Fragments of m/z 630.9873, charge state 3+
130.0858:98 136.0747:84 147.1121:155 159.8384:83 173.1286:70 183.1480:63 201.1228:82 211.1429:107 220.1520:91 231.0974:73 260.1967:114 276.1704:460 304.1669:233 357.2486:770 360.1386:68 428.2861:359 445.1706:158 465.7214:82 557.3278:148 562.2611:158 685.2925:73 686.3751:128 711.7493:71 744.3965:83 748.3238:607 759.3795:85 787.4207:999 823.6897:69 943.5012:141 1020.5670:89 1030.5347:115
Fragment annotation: y1 +K at 147.1121, y2 +L at 260.1967, y3 +P at 357.2486, y4 +A at 428.2861, y5 +E at 557.3278, y6 +E at 686.3751, y7 +T at 787.4207, y9 +GV at 943.5012, y10 +S at 1030.5347, b2 +(cam)-VF at 304.1669, b5 +SNG at 562.2611, b7 +AD at 748.3238, y1-NH3 at 130.0858, a2 at 276.1704, LS-CO internal at 173.1286, PL-CO internal at 183.1480, LS internal at 201.1228, PL internal at 211.1429, TE internal at 231.0974, TEE internal at 360.1386
Possible identities:
- (cam)-VFSNGADLSGVTEEAPLK 0.70

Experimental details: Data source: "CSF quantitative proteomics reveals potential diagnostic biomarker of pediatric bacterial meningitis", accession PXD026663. The biological source of the sample is Homo sapiens. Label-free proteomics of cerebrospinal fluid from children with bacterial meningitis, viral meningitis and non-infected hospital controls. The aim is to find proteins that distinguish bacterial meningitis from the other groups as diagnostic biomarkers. The peptides result from digestion with trypsin. Measurements were performed with Q Exactive as the instrument. Peaks come from MaxQuant's processed lists, in which most multiply charged fragments are given as 1+.